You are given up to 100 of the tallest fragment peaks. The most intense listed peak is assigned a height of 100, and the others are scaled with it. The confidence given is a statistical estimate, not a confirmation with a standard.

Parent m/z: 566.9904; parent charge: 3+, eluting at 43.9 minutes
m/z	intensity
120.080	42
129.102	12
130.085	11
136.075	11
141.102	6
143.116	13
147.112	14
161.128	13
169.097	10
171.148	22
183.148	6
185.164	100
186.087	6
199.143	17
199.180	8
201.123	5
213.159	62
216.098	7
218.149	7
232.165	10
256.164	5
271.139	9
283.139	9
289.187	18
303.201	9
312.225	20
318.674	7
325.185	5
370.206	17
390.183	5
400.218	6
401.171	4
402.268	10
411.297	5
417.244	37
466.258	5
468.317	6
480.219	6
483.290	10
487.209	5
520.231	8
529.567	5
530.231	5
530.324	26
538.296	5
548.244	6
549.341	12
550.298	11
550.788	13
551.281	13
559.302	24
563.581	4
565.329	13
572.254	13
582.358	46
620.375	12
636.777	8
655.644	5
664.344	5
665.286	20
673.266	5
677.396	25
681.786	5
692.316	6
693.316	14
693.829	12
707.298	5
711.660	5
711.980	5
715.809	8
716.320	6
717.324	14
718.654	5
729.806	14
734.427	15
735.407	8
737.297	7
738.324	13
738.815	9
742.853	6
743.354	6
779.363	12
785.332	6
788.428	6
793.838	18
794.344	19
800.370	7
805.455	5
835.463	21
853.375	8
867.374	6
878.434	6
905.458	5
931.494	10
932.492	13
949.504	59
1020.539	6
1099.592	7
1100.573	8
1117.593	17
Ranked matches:
  VIVVGNPANTNAFIAAK, 99%
Calculated monoisotopic mass: 1697.9465 Da; Mass error: +1.7 ppm; Explained intensity: 54%; Backbone bonds with an ion: 14 of 16; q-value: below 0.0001; From protein: Malate dehydrogenase, cytoplasmic (mdh-1, Q9UAV5)
Matched peaks: 185.16 -> a2; 213.16 -> b2; 949.50 -> y9; 582.36 -> b6; 120.08 -> immonium F; 559.30 -> y11(2+); 171.15 -> internal-VV-CO; 835.46 -> y8; 312.23 -> b3; 289.19 -> y3; 199.14 -> internal-VV; 370.21 -> internal-VVGN; 1117.59 -> y11; 147.11 -> y1; 550.79 -> y11-NH3(2+); 565.33 -> b6-NH3; 129.10 -> y1-H2O; 620.38 -> y6; 549.34 -> y5; 550.30 -> y11-H2O(2+); 130.09 -> y1-NH3; 402.27 -> y4; 931.49 -> y9-H2O; 169.10 -> internal-PA; 271.14 -> internal-VGN; 283.14 -> internal-NPA; 1100.57 -> y11-NH3; 218.15 -> y2; 216.10 -> internal-NT; 1099.59 -> y11-H2O; 1020.54 -> y10; 468.32 -> b5; 186.09 -> internal-AN; 141.10 -> internal-PA-CO; 201.12 -> y2-NH3; 466.26 -> y9-H2O(2+); 411.30 -> b4; 256.16 -> internal-VVG

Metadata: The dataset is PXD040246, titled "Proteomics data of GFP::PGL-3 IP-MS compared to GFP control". The sample is from Caenorhabditis elegans. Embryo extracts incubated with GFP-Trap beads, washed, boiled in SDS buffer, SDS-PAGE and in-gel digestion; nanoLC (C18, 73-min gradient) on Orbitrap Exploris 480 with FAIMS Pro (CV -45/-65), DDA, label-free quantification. The sample: material: embryos; treatment: heat stress (26 °C); extract: GFP-Trap immunoprecipitation. Peptides were generated by digestion with trypsin. Tandem mass spectra were obtained on Orbitrap Exploris 480 by means of HCD fragmentation.